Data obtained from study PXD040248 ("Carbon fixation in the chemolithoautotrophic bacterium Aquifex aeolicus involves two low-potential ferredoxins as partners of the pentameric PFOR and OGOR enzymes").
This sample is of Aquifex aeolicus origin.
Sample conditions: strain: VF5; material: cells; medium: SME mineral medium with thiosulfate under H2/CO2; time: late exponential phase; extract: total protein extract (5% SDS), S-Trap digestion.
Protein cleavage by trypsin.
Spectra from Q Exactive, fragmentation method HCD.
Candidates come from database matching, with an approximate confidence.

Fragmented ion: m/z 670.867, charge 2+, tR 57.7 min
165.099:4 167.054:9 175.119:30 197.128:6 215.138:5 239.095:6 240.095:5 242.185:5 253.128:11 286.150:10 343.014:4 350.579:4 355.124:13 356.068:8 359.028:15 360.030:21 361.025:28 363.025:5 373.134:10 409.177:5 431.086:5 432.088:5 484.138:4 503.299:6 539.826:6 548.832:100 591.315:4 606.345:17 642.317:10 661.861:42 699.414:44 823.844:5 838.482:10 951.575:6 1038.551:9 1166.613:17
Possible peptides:
1. EDQLRPVSIQR, almost certain, 99%
Monoisotopic mass: 1339.7208 Da | Source protein: Ribonuclease PH (rph, O67069)
Fragment matches: 175.119 = y1; 503.299 = y4; 699.414 = y6; 548.832 = y9++; 606.345 = y10++; 373.134 = b3; 642.317 = b5; 1038.551 = b9; 1166.613 = b10; 286.150 = y2-NH3; 838.482 = y7-NH3; 951.575 = y8-NH3; 539.826 = y9-H2O++; 355.124 = b3-H2O; 661.861 = p-H2O++; 197.128 = internal PV